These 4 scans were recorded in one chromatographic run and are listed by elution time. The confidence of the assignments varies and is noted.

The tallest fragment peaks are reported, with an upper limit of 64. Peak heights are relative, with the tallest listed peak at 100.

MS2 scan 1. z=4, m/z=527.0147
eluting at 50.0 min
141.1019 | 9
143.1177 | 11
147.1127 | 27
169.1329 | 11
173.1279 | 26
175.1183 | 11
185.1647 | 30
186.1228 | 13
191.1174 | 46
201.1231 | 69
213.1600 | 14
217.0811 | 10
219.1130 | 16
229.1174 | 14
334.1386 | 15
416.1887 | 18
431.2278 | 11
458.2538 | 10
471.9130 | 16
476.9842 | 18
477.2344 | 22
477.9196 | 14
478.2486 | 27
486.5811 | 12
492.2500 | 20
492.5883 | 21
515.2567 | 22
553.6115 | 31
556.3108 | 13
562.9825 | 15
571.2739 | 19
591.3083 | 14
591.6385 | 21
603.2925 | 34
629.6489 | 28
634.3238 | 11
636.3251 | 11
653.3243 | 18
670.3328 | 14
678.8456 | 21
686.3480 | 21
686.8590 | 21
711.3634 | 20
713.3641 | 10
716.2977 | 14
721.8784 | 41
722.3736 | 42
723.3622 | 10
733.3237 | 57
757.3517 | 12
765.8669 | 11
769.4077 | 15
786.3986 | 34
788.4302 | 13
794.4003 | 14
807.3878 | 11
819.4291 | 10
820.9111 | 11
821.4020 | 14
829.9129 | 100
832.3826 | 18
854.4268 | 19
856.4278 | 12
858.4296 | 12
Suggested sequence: FADLSEAANRN[+0.9840]NDALRQAK [0.60]; or FADLSEAAN[+0.9840]RNNDALRQAK [0.30]
Source protein: Vimentin (VIM, P08670)
Protein positions: 295-313
Fragment ions, taking the likeliest candidate: y1 at 147.1127, a2 at 191.1174, y2-NH3 at 201.1231, b2 at 219.1130, b3 at 334.1386, y8++ at 458.2538, y15+++ at 553.6115, y16+++ at 591.3083, y16+++ M+1 at 591.6385, y17+++ at 629.6489, y18+++ at 653.3243, y13-NH3++ at 713.3641, y13++ at 721.8784, y13++ M+1 at 722.3736, y14++ at 786.3986, y15-H2O++ at 820.9111, y15-NH3++ at 821.4020, y15++ at 829.9129

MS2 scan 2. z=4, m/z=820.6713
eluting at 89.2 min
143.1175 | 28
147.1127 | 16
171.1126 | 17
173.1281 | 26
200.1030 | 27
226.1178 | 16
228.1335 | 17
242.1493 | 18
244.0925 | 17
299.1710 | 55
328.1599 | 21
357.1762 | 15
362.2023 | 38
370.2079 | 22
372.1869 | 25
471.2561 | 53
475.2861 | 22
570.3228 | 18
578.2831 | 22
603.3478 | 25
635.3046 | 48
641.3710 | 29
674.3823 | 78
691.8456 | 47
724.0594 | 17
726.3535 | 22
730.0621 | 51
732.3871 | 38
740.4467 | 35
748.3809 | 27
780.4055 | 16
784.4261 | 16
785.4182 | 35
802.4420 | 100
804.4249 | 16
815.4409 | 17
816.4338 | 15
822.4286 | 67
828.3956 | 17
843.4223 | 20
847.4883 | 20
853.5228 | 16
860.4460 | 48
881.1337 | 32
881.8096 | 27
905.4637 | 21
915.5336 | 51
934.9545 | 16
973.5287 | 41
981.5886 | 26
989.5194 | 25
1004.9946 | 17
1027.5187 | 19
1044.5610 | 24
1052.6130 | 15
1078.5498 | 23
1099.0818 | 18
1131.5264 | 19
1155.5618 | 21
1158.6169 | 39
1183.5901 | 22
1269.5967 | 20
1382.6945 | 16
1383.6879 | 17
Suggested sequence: AVQAQGGESQQEAQRLQAQLNELQAQLSQK [0.90]
Monoisotopic mass: 3278.6603 Da
Cleavages seen: 13 of 29
Source protein: Nuclear mitotic apparatus protein 1 (NUMA1, Q14980)
Protein positions: 1574-1603
Fragment ions: a2 at 143.1175, y1 at 147.1127, b2 at 171.1126, int(GGE) at 244.0925, b3 at 299.1710, int(QAQ) at 328.1599, int(LNE) at 357.1762, y3 at 362.2023, b4 at 370.2079, y4 at 475.2861, y5 at 603.3478, y6 at 674.3823, y7-H2O at 784.4261, y7-NH3 at 785.4182, y7 at 802.4420, y8 at 915.5336, b19++ at 1004.9946, y9 at 1044.5610, y10 at 1158.6169, y25-H2O++ at 1382.6945

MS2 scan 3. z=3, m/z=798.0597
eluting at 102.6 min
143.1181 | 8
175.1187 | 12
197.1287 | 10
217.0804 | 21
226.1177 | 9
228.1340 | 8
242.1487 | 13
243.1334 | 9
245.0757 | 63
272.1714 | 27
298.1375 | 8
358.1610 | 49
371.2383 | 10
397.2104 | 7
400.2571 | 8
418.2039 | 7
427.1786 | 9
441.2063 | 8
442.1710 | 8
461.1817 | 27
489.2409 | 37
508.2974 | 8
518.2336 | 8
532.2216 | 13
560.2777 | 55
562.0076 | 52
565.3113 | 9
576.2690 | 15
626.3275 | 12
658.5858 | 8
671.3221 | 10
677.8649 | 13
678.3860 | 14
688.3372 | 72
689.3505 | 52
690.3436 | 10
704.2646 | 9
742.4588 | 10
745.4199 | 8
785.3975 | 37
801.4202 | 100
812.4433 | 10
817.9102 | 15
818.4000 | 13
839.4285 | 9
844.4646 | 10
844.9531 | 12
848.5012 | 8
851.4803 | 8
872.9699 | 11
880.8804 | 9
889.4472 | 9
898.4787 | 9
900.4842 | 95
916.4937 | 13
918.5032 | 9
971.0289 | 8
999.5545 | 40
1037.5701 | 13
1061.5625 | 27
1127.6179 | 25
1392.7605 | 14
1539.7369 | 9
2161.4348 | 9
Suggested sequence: DELFALEQSC[+57.0215]AQVVLQAANER picked at isotope +1 [0.90]
Monoisotopic mass: 2390.1536 Da
Cleavages seen: 14 of 20
Source protein: Fascin (FSCN1, Q16658)
Protein positions: 251-271
Fragment ions: y1 at 175.1187, a2 at 217.0804, int(QV) at 228.1340, int(LQ) at 242.1487, int(EL) at 243.1334, b2 at 245.0757, b3 at 358.1610, y3 at 418.2039, y4 at 489.2409, y5 at 560.2777, b5 at 576.2690, y6 at 688.3372, b6 at 689.3505, y7 at 801.4202, b7 at 818.4000, y8 at 900.4842, y9 at 999.5545, y10 at 1127.6179

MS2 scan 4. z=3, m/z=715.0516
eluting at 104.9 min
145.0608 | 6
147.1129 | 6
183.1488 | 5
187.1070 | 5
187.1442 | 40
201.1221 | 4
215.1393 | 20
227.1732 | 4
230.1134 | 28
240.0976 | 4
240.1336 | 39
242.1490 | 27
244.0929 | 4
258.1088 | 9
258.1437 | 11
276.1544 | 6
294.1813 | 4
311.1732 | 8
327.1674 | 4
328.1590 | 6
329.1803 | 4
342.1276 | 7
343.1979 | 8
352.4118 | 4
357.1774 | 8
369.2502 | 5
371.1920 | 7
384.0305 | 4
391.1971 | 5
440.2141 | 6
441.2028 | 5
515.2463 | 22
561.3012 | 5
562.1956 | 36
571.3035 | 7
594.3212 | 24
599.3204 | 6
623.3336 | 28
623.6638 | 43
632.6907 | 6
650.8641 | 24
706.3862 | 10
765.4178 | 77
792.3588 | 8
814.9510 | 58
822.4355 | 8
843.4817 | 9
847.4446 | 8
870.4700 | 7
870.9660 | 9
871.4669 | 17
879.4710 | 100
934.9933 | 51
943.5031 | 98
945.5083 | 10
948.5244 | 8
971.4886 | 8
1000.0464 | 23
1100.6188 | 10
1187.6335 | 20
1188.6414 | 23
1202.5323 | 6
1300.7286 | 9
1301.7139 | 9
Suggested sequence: [+43.0058]-TLQEVTQLSQEAQRIVEK [0.99]
Monoisotopic mass: 2142.1281 Da
Cleavages seen: 10 of 17
Source protein: Trifunctional enzyme subunit alpha, mitochondrial (HADHA, P40939)
Protein positions: 112-129
Fragment ions: b1 at 145.0608, y1 at 147.1129, int(VT) at 201.1221, int(TQ) at 230.1134, int(QE-H2O) at 240.0976, b2-H2O at 240.1336, int(LQ) at 242.1490, int(QE) at 258.1088, b2 at 258.1437, y2 at 276.1544, int(VTQ-H2O) at 311.1732, int(VTQ) at 329.1803, int(TQL) at 343.1979, int(QEV) at 357.1774, int(LQE) at 371.1920, b4 at 515.2463, y10++ at 594.3212, y11++ at 650.8641, y12-NH3++ at 706.3862, y13++ at 765.4178, y14++ at 814.9510, y15-H2O++ at 870.4700, y15-NH3++ at 870.9660, y15-NH3++ M+1 at 871.4669, y15++ at 879.4710, y16-NH3++ at 934.9933, y16++ at 943.5031, y17++ at 1000.0464, y9 at 1100.6188, y10 at 1187.6335, y10 M+1 at 1188.6414, y11 at 1300.7286

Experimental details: Origin (species): Homo sapiens. Recorded for this sample: strain: NB4; material: cells; medium: RPMI-1640; method: label-free nanoLC-MS/MS, Q Exactive, Top10 HCD. The proteins had been digested by trypsin. Dissociation method: HCD.